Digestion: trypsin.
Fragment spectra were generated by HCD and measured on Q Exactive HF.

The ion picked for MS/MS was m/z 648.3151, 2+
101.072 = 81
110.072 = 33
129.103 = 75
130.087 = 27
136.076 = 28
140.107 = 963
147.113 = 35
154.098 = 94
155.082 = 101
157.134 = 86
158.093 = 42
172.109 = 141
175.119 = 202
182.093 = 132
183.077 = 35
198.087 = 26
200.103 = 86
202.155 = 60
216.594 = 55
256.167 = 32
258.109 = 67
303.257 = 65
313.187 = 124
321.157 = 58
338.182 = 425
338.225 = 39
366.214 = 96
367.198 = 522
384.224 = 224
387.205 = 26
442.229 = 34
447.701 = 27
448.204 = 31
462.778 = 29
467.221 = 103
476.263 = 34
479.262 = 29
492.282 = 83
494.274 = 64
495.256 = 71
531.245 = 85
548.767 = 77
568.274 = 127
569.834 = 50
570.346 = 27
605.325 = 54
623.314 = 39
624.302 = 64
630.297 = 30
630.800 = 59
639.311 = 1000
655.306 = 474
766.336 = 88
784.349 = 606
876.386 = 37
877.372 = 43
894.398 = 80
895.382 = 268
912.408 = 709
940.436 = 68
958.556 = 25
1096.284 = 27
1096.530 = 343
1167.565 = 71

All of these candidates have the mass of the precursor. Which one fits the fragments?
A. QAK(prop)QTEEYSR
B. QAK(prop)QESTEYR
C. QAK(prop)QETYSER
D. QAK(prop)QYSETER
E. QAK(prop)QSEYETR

QAK(prop)QESTEYR, candidate B. Matched b and y ions stand at 8 for A, 12 for B, 9 for C, 9 for D and 9 for E.

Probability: 0.90
Fragment ions:
101.072,a1
136.076,imm. Y
158.093,y1-NH3
172.109,a2
175.119,y1
182.093,b2-H2O
183.077,b2-NH3
200.103,b2
256.167,int(AK(prop))
258.109,int(QE)
313.187,int(K(prop)Q)
321.157,y2-NH3
338.182,y2
366.214,b3-H2O
367.198,b3-NH3
384.224,b3
442.229,int(K(prop)QE)
447.701,y7-H2O(2+)
448.204,y7-H2O(2+) isotope
467.221,y3
494.274,b4-H2O
495.256,b4-NH3
548.767,y8(2+)
568.274,y4
623.314,b5-H2O
624.302,b5-NH3
639.311,precursor-H2O(2+)
655.306,y5
766.336,y6-H2O
784.349,y6
894.398,y7-H2O
895.382,y7-NH3
912.408,y7
940.436,b8-H2O
1096.530,y8
1167.565,y9